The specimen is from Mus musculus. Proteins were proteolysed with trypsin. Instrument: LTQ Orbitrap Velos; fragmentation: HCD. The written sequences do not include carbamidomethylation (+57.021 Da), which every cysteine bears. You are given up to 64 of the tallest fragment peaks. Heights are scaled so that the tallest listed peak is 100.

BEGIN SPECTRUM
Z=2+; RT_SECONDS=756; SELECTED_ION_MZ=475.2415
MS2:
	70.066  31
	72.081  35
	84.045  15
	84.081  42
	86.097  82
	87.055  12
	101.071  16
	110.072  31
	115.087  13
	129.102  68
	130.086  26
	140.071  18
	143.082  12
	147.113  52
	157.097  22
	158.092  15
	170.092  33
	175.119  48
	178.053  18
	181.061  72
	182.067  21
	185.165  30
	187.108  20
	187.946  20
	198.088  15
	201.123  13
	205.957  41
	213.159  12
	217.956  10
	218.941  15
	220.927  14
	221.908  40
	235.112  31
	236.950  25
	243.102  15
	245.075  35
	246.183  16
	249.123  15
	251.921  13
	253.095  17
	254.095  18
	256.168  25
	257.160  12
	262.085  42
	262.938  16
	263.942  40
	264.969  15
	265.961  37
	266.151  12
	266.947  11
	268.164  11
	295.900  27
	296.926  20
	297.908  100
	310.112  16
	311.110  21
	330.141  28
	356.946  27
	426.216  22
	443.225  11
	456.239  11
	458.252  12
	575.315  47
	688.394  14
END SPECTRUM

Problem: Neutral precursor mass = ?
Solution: 948.468 Da, obtained as 2 × (m/z − 1.00728).

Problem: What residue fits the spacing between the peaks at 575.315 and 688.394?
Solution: With a residue mass of 113.084, leucine or isoleucine (L/I) matches the gap of 113.079.

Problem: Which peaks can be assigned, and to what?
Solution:
m/z 147.113: y1+ +K
m/z 246.183: y2+ +V
m/z 575.315: y5+ +SNQ
m/z 688.394: y6+ +I
m/z 262.085: b2+ +NM(+15.99)
m/z 129.102: y1-H2O+
m/z 130.086: y1-NH3+
m/z 198.088: b2-CH4SO+
m/z 87.055: a1+
m/z 72.081: imm V
m/z 84.045: imm Q-NH3
m/z 84.081: imm K-NH3
m/z 86.097: imm L/I
m/z 101.071: imm Q

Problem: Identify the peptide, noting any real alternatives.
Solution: NM(+15.99)ISNQVK, probability 95%

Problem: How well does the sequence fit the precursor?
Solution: m/z calculated: 475.2422. Resulting error: -1.5 ppm.

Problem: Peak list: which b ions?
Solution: b2.

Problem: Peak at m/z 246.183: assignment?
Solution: The peak at m/z 246.183 comes from y2+, that is, the last 2 residues (VK), charge 1+.